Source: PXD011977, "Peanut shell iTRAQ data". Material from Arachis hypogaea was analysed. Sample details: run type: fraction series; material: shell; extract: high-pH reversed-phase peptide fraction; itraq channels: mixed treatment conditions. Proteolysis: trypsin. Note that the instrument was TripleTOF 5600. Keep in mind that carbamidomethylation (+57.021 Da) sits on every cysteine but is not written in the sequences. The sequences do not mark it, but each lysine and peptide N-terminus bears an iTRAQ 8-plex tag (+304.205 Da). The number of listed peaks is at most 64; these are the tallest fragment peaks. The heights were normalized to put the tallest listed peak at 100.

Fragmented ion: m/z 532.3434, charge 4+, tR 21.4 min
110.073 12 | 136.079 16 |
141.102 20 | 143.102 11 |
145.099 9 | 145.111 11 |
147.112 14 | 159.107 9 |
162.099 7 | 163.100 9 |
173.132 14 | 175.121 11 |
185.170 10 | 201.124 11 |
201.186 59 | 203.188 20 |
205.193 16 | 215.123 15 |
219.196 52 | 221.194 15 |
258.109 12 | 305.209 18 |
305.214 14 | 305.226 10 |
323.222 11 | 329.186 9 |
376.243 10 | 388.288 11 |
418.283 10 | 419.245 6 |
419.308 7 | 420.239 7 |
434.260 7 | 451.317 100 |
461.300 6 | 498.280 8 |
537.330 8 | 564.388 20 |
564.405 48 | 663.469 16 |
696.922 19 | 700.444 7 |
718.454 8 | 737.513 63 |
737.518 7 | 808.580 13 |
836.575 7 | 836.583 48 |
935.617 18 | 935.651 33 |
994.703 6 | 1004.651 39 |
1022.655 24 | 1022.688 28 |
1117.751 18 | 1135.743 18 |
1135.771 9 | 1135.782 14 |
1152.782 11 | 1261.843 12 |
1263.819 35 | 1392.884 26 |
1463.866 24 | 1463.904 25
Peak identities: 451.317 = y1 +K, 564.405 = y2 +I, 663.469 = y3 +V, 737.513 = b1 +K, 836.583 = b2 +V, 935.651 = b3 +V, 1022.688 = b4 +S, 1135.771 = b5 +L, 1263.819 = b6 +Q, 1392.884 = b7 +E, 1463.904 = b8 +A, 1117.751 = b5-H2O, 808.580 = a2, 305.214 = cleaved tag
Potential peptides: {"KVVSLQEAVIK": 0.99}
Modifications: only the fixed ones
Molecular formula: C76[13C]21H172N23[15N]3O25
Calculated mass: 2125.3603 Da
Precursor error: -7.4 ppm
Explained intensity: 40%
Bonds covered: 10 of 10
Protein: Uncharacterized protein (Ahy_A04g017068, A0A445D9V5)
Species: Arachis hypogaea
Stretches of unproven order: none